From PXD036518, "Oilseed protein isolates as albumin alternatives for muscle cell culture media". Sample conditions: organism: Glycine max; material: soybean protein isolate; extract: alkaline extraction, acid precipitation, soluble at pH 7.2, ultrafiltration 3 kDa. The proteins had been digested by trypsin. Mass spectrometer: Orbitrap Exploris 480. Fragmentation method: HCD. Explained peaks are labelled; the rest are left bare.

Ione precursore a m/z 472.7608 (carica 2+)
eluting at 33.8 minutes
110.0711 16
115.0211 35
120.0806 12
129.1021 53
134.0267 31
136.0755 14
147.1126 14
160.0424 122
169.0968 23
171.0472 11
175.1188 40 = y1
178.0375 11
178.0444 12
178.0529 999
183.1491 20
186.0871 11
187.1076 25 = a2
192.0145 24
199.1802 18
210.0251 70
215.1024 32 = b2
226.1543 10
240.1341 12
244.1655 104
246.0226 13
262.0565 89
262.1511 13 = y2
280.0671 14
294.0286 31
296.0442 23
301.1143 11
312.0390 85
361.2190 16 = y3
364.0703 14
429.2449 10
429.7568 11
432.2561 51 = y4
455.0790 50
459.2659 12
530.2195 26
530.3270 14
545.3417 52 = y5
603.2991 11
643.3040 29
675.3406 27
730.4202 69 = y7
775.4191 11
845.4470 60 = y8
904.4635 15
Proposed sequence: VDGQLAVSR
Estimated probability: 0.90
Mods: none | Molecular formula: C39H69N13O14 | Theoretical neutral mass: 943.5087 Da | Mass error: -1.7 ppm | Backbone bonds with an ion: 7 of 8 | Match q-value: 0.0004 | Measured neutral mass: 943.507 Da